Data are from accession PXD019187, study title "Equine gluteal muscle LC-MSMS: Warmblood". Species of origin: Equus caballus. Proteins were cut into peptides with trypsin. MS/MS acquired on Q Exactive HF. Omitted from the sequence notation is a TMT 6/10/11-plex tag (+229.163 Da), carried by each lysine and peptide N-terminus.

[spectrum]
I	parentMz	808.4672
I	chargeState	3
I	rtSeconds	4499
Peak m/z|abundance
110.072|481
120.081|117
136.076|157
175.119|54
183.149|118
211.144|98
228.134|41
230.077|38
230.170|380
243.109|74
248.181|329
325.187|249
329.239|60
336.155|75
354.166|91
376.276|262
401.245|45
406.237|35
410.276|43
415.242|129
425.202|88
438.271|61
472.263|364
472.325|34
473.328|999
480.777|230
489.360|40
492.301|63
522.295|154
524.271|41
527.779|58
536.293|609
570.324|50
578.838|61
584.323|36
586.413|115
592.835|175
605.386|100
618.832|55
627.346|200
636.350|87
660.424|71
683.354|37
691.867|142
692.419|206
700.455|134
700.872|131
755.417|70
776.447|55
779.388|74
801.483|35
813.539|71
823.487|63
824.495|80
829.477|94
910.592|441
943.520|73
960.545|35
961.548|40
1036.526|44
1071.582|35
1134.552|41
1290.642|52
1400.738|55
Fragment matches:
m/z 376.28: y(1)+
m/z 473.33: y(2)+
m/z 586.41: y(3)+
m/z 700.46: y(4)+
m/z 813.54: y(5)+
m/z 910.59: y(6)+
m/z 329.24: b(1)+
m/z 492.30: b(2)+
m/z 605.39: b(3)+
m/z 692.42: b(4)+
m/z 829.48: b(5)+
m/z 415.24: b(5)++
m/z 943.52: b(6)+
m/z 472.26: b(6)++
m/z 1071.58: b(7)+
m/z 536.29: b(7)++
m/z 592.84: b(8)++
m/z 636.35: b(9)++
m/z 1400.74: b(10)+
m/z 700.87: b(10)++
m/z 406.24: b(5)-H2O++
m/z 527.78: b(7)-NH3++
m/z 584.32: b(8)-NH3++
m/z 627.35: b(9)-H2O++
m/z 691.87: b(10)-H2O++
m/z 801.48: a(5)+
m/z 183.15: int. IP-CO
m/z 211.14: int. IP
m/z 228.13: int. LN
m/z 243.11: int. NQ
m/z 325.19: int. PLN
m/z 438.27: int. IPLN
m/z 110.07: immonium H
m/z 136.08: immonium Y
m/z 230.17: whole tag
Top candidate: VYLSHNQLSEIPLNLPK
Assignment confidence: confident
Modifications: only the fixed ones; Precursor error: -7.9 ppm; Intensity explained: 74%; Backbone bonds with an ion: 16 of 16; Organism: Equus caballus; Neutral mass: 2422.380 Da